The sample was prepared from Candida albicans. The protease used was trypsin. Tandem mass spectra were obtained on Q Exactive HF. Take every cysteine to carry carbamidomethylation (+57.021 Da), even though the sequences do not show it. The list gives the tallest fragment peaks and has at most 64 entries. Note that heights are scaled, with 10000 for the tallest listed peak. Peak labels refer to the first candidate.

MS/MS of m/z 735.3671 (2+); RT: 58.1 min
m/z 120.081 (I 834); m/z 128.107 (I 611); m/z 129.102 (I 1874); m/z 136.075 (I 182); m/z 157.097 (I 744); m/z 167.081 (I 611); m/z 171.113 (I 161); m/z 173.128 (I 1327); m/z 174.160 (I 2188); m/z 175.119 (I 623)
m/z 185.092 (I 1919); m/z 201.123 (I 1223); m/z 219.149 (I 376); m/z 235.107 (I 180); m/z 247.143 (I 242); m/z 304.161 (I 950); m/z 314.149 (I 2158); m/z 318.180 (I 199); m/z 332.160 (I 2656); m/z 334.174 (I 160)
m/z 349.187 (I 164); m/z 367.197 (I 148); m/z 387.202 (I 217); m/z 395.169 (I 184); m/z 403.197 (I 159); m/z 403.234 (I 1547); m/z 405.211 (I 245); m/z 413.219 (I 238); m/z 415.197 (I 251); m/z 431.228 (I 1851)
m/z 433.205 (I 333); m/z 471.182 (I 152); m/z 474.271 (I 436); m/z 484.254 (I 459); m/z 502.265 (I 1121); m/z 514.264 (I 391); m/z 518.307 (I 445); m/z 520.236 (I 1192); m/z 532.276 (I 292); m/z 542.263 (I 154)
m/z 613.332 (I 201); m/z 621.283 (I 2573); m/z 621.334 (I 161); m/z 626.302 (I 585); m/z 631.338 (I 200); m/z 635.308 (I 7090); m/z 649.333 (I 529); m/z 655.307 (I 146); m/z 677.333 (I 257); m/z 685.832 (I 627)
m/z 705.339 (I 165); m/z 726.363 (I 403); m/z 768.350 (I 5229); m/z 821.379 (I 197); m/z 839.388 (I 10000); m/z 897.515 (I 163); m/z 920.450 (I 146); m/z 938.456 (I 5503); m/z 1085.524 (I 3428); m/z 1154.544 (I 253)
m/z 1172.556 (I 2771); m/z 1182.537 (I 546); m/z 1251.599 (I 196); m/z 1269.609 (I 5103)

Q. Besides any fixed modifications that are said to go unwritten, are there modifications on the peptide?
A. Nope.

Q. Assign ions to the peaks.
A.
175.119 y1
304.161 y2
433.205 y3
520.236 y4
621.283 y5
768.350 y6
839.388 y7
938.456 y8
1085.524 y9
1172.556 y10
1269.609 y11
635.308 y11^2
685.832 y12^2
201.123 b2
532.276 b5
631.338 b6
415.197 y3-H2O
821.379 y7-H2O
920.450 y8-H2O
1154.544 y10-H2O
1251.599 y11-H2O
626.302 y11-H2O^2
367.197 b4-H2O
514.264 b5-H2O
613.332 b6-H2O
173.128 a2
726.363 precursor-H2O^2
157.097 internal PS-CO
167.081 internal PS-H2O
171.113 internal VA
185.092 internal PS
219.149 internal FV-CO
235.107 internal SF
247.143 internal FV
314.149 internal PSF-H2O
318.180 internal FVA
332.160 internal PSF
334.174 internal SFV
405.211 internal SFVA
431.228 internal PSFV
502.265 internal PSFVA
649.333 internal PSFVAF
120.081 F immonium

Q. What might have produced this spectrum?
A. VTPSFVAFTSEER
Confidence: secure, 99%